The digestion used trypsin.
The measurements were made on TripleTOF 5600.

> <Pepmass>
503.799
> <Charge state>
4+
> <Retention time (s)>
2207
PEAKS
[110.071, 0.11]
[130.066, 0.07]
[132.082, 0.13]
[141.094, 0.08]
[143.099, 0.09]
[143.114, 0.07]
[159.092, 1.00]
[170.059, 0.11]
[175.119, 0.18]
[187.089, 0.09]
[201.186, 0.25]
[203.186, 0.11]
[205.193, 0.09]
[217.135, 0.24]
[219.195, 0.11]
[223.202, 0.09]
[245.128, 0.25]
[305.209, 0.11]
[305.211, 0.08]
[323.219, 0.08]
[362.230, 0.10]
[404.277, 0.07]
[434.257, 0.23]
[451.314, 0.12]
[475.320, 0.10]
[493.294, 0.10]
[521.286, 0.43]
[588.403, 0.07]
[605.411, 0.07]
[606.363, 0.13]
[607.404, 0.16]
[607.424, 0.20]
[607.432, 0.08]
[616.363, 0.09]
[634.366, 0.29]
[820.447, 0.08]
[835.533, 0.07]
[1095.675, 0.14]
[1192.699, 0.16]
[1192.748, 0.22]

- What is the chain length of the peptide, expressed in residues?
  Its length is 11 residues.

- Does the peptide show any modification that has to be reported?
  Yes, it has an iTRAQ 8-plex tag on the N-terminus and an iTRAQ 8-plex tag on K10.

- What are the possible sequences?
  (itraq8)-ESLWPFLIDK(itraq8)R, 0.99

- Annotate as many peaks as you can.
  imm(W) (159.092), y1 (175.119), internal PF-CO (217.135), internal PF (245.128), intact tag (305.211), b1 (434.257), a2 (493.294), b2 (521.286), y2 (607.424), b3-H2O (616.363), b3 (634.366), b4 (820.447), y4 (835.533), y6 (1095.675), y7 (1192.748)

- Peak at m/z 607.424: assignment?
  m/z 607.424: y2, the last 2 residues (KR), charge 1+.